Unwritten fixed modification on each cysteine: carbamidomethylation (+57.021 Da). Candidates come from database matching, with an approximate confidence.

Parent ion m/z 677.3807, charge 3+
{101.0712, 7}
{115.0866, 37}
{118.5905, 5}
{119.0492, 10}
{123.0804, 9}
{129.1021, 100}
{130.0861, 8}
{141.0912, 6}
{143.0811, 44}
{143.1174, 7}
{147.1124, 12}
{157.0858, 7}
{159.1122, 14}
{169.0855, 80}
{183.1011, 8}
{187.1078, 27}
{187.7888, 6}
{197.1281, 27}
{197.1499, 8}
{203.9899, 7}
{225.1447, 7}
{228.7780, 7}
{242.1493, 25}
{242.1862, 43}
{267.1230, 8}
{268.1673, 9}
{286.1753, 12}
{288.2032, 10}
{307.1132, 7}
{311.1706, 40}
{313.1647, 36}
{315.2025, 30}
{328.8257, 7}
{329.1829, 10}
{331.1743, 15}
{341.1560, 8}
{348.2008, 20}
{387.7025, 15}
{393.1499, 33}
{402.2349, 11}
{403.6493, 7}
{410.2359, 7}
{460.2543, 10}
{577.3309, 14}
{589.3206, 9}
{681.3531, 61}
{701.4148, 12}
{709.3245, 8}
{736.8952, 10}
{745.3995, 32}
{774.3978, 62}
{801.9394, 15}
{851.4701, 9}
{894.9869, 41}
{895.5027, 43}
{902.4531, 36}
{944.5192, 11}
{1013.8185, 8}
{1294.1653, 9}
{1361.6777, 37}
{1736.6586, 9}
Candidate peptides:
1) AAVSVLKPFSKGAPSTSSPAK (very strong, 99%)
Theoretical neutral mass: 2029.1208 Da; Error: -0.3 ppm; Matched intensity: 59%; Bond coverage: 11 of 20; Measured neutral mass: 2029.120 Da; Stretches of unproven order: P8-K11, G12-A13, P14-S17, P19-A20
Ion assignments:
* 147.1124 = y1
* 315.2025 = y3
* 402.2349 = y4
* 774.3978 = y8
* 387.7025 = y8^2
* 902.4531 = y10
* 681.3531 = y14^2
* 745.3995 = y15^2
* 801.9394 = y16^2
* 851.4701 = y17^2
* 894.9869 = y18^2
* 944.5192 = y19^2
* 143.0811 = b2
* 242.1493 = b3
* 329.1829 = b4
* 129.1021 = y1-H2O
* 130.0861 = y1-NH3
* 736.8952 = y15-NH3^2
* 311.1706 = b4-H2O
* 410.2359 = b5-H2O
* 115.0866 = a2
* 159.1122 = int(VS-CO)
* 187.1078 = int(VS)
* 242.1862 = int(LK)
* 268.1673 = int(VSV-H2O)
* 286.1753 = int(VSV)
* 460.2543 = int(KPFS)

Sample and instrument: The analysed material came from Homo sapiens. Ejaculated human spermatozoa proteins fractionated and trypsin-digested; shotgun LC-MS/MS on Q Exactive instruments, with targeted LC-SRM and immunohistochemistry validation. Sample conditions: material: ejaculated spermatozoa. Proteins were subjected to digestion with trypsin. Fragmented by HCD.